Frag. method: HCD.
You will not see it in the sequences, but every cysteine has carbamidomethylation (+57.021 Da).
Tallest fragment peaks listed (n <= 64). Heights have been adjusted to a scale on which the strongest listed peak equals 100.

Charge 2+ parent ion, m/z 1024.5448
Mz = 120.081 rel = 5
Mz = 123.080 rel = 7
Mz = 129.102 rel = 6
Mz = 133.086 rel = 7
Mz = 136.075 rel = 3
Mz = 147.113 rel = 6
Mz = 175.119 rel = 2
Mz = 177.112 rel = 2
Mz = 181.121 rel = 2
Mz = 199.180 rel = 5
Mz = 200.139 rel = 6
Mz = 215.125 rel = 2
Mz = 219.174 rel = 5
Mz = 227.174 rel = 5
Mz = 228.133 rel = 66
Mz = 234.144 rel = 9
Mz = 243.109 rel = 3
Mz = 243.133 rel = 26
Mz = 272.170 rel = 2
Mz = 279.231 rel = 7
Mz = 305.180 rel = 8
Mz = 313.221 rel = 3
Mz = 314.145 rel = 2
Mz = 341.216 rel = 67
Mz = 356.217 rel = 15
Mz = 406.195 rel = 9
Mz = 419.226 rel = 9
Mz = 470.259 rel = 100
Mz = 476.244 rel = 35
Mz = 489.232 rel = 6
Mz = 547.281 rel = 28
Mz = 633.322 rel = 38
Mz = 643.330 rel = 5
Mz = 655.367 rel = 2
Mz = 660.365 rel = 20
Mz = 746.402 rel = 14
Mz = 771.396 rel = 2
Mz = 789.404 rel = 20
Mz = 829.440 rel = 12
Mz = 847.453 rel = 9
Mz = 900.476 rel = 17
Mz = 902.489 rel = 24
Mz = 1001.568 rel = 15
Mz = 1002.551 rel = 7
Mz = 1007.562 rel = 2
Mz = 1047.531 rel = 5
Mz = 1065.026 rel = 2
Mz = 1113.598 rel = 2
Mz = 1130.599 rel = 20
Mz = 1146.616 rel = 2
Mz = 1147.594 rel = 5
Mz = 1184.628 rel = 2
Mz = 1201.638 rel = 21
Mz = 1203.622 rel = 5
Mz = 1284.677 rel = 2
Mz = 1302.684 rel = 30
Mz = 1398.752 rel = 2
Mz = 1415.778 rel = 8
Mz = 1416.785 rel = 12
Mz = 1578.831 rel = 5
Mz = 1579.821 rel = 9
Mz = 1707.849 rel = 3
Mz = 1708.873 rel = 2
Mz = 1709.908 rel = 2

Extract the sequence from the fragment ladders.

Charge 2+ and m/z 1024.5448 put the neutral mass of the precursor at 2047.075 Da.

y ions in order from the C-terminus, measured from water plus a proton (19.018):
y1 147.113: +128.095 = K
y2 234.144: +87.031 = S
y3 305.180: +71.036 = A
y4 419.226: +114.046 = N
y5 476.244: +57.018 = G
y6 547.281: +71.037 = A
y7 660.365: +113.084 = L/I
y8 789.404: +129.039 = E
y9 902.489: +113.085 = L/I
y11 1130.599: +228.110 = a gap that may be D + L/I, or E + V, or M + P (this step gives no order)
y12 1201.638: +71.039 = A
y13 1302.684: +101.046 = T
y14 1415.778: +113.094 = L/I
y15 1578.831: +163.053 = Y
Last y ion to whole peptide (MH+): 469.25 = unidentified residues

Here is the b series, read from the N-terminus and starting from a proton (1.007):
b2 228.133: +227.126 = a gap that may be A + R, or L/I + N, or Q + V (this step gives no order)
b3 341.216: +113.083 = L/I
b4 470.259: +129.043 = E
b5 633.322: +163.063 = Y
b6 746.402: +113.080 = L/I
b7 847.453: +101.051 = T
b9 1047.531: +200.078 = a gap that may be A + E (this step gives no order)

b 1047.531 plus y 1130.599 differs from the neutral mass plus two protons by 129.04 = E
b 1047.531 plus y 902.489 differs from the neutral mass plus two protons by 99.07 = V

Together the steps give <227.126>LEYLTAEVLELAGNASK, with each open stretch written as its mass. L is written for L/I.

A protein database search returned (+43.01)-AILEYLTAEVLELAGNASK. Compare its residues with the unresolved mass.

227.126 = (+43.01)-AI (calculated 227.127)
Calculated mass 2047.084 Da; observed 2047.075 Da.

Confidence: 99%
Peak identities: [(129.10, "y1-18"), (136.08, "imm(Y)"), (147.11, "y1"), (199.18, "int(IL-28)"), (200.14, "a2"), (227.17, "int(IL)"), (228.13, "b2"), (234.14, "y2"), (243.11, "int(AGN)"), (243.13, "int(LE)"), (305.18, "y3"), (313.22, "a3"), (314.15, "int(AGNA)"), (341.22, "b3"), (356.22, "int(ILE)"), (406.20, "int(LEY)"), (419.23, "y4"), (470.26, "b4"), (476.24, "y5"), (547.28, "y6"), (633.32, "b5"), (660.37, "y7"), (746.40, "b6"), (771.40, "y8-18"), (789.40, "y8"), (829.44, "b7-18"), (847.45, "b7"), (900.48, "b8-18"), (902.49, "y9"), (1047.53, "b9"), (1130.60, "y11"), (1201.64, "y12"), (1284.68, "y13-18"), (1302.68, "y13"), (1398.75, "y14-17"), (1415.78, "y14"), (1416.79, "y14 iso1"), (1578.83, "y15"), (1579.82, "y15 iso1")]